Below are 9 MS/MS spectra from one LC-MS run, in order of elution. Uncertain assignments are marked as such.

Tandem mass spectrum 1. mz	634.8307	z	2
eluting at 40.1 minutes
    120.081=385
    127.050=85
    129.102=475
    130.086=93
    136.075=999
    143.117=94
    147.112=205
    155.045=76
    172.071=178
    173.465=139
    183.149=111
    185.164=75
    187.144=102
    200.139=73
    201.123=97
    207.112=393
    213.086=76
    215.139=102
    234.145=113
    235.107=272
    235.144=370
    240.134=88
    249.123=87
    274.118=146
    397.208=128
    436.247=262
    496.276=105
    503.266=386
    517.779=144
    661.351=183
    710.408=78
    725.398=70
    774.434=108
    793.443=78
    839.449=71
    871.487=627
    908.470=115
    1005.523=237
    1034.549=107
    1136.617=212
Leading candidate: YVPDGDYVVIK at M+1 (confidence 75%)
Neutral mass: 1267.647 Da (M+1 peak)
Marked peaks: [(129.102, "y1-H2O"), (130.086, "y1-NH3"), (136.075, "Y immonium"), (147.112, "y1"), (235.144, "a2"), (503.266, "y9++"), (793.443, "y7"), (908.470, "y8"), (1005.523, "y9")]

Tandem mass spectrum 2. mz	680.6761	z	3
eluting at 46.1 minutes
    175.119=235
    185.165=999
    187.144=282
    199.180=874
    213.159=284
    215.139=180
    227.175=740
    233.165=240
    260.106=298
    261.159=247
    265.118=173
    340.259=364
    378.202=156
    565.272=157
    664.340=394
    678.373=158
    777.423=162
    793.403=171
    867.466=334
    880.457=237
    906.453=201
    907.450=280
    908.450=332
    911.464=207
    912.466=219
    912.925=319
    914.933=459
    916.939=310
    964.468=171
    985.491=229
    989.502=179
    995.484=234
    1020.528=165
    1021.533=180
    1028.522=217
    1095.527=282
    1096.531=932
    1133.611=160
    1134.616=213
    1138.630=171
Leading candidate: IVDENDGELDKVYAETVK at M+3 (confidence 30%)
Neutral mass: 2039.006 Da (M+3 peak)
Marked peaks: [(185.165, "a2"), (213.159, "b2"), (912.925, "y16++")]

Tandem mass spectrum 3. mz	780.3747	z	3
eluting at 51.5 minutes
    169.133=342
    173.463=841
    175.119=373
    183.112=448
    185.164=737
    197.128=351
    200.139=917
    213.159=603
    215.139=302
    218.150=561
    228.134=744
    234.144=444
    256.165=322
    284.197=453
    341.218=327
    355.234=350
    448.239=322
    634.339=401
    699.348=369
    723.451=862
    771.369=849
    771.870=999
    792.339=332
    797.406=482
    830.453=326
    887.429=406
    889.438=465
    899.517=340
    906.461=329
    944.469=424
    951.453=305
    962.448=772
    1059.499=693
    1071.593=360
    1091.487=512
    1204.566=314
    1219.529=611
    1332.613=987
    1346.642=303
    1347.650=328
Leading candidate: VGVC[Carbamidomethyl]FGSAGPGAVHLM[Oxidation]N[Deamidated]GLYDAK at M+2 (confidence 45%); or VGVC[Carbamidomethyl]FGSAGPGAVHLM[Oxidation]NGLYDAK at M+3 (confidence 5%)
The 1 Da shift has two readings: isotope or deamidation.
Neutral mass: 2338.102 Da (M+2 peak)
Marked peaks, assuming the first: [(200.139, "y2-H2O"), (218.150, "y2"), (256.165, "b3"), (771.369, "y15-H2O++"), (771.870, "y15-NH3++")]

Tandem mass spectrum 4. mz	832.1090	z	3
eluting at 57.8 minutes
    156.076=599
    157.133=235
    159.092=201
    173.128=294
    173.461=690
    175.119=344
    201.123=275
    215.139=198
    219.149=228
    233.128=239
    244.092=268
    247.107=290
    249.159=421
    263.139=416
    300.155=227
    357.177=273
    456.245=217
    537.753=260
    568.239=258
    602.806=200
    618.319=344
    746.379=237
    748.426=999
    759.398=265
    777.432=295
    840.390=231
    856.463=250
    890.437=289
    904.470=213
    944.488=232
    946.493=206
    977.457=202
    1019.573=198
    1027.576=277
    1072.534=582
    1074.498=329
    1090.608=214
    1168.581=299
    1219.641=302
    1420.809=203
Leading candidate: LADLIDRPNVLVTPHTAFYTTH (confidence 60%)
Neutral mass: 2493.305 Da
Marked peaks: [(156.076, "y1"), (157.133, "a2"), (300.155, "b3"), (537.753, "y9++"), (840.390, "y7"), (1074.498, "y9"), (1420.809, "b13")]

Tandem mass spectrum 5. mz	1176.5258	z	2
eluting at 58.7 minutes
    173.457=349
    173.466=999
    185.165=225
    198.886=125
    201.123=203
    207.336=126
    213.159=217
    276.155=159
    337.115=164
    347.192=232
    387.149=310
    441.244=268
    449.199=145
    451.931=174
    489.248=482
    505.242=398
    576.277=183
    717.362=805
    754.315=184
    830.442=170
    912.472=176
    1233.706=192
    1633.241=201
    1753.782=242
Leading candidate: AAEDIVN[Deamidated]GC[Carbamidomethyl]TFDNNLPC[Carbamidomethyl]IAEK (confidence 65%); or AAEDIVNGC[Carbamidomethyl]TFDNN[Deamidated]LPC[Carbamidomethyl]IAEK (confidence 15%); or AAEDIVNGC[Carbamidomethyl]TFDN[Deamidated]NLPC[Carbamidomethyl]IAEK (confidence 10%)
Neutral mass: 2351.037 Da
Marked peaks, assuming the first: [(276.155, "y2"), (347.192, "y3"), (387.149, "b4"), (717.362, "y6"), (754.315, "b8-NH3"), (830.442, "y7")]

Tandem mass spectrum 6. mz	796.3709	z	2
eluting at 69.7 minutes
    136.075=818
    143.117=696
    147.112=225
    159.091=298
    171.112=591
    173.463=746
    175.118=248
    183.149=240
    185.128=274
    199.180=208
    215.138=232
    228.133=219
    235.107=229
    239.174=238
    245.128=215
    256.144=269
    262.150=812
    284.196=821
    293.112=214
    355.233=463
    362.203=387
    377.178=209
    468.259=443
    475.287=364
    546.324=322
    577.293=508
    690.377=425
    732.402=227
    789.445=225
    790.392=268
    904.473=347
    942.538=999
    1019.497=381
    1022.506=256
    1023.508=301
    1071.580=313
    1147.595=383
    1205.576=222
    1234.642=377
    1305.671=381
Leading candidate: GDNPWDDVISLDSR at M+3 (confidence 99%)
Neutral mass: 1590.727 Da (M+3 peak)
Marked peaks: [(159.091, "W immonium"), (175.118, "y1"), (262.150, "y2"), (377.178, "y3"), (577.293, "y5"), (690.377, "y6"), (789.445, "y7"), (904.473, "y8"), (1019.497, "y9"), (1205.576, "y10")]

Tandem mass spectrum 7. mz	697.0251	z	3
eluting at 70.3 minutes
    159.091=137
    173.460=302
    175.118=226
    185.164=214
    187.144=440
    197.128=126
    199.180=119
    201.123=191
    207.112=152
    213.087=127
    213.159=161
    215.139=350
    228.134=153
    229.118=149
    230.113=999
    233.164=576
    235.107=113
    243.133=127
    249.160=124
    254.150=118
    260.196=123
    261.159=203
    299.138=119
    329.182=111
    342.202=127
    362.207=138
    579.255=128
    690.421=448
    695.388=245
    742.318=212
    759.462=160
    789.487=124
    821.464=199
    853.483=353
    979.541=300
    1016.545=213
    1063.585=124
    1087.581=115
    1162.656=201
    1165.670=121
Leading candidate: GSADDKGPSLAAYYGM[Oxidation]LILK at M+3 (confidence 90%)
Neutral mass: 2088.053 Da (M+3 peak)
Marked peaks: [(187.144, "y3++"), (260.196, "y2"), (690.421, "y6"), (789.487, "y7-CH4SO"), (853.483, "y7"), (1016.545, "y8"), (1087.581, "y9")]

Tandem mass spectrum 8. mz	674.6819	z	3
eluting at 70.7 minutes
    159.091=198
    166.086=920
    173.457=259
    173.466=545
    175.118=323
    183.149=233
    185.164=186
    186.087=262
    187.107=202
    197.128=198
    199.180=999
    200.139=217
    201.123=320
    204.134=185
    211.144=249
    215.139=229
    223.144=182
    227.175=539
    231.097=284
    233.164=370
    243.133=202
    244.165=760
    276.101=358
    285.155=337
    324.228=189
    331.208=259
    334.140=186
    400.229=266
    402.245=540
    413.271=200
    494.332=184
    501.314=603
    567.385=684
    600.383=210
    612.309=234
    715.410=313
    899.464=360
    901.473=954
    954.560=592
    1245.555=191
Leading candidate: LFGEFLTNAQGEDVVAGVR (confidence 90%)
Neutral mass: 2021.024 Da
Marked peaks: [(175.118, "y1"), (233.164, "a2"), (331.208, "y3"), (334.140, "int(FGE)"), (402.245, "y4"), (501.314, "y5"), (600.383, "y6"), (715.410, "y7"), (901.473, "y9")]

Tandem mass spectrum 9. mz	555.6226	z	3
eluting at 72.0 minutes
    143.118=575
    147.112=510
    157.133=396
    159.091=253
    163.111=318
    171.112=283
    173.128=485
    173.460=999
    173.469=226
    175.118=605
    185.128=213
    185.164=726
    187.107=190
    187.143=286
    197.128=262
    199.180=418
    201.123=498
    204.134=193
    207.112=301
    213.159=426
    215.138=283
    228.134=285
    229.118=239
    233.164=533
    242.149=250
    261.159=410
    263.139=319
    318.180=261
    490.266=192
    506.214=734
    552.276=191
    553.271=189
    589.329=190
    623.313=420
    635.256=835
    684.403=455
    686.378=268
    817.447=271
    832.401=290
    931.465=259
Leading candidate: IVYNLVDVIEGNC[Carbamidomethyl]R at M+1 (confidence 90%)
Neutral mass: 1663.846 Da (M+1 peak)
Marked peaks: [(175.118, "y1"), (185.164, "a2"), (213.159, "b2"), (490.266, "b4"), (506.214, "y4"), (635.256, "y5"), (684.403, "b6-H2O"), (817.447, "b7")]

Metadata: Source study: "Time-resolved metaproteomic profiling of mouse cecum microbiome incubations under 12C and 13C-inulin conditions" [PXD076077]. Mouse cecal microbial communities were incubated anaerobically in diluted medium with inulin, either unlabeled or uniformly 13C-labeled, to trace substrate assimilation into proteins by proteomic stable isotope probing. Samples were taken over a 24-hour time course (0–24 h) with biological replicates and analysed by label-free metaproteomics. Protein digestion was performed with trypsin. Acquisition details: instrument Orbitrap Fusion, fragmentation HCD.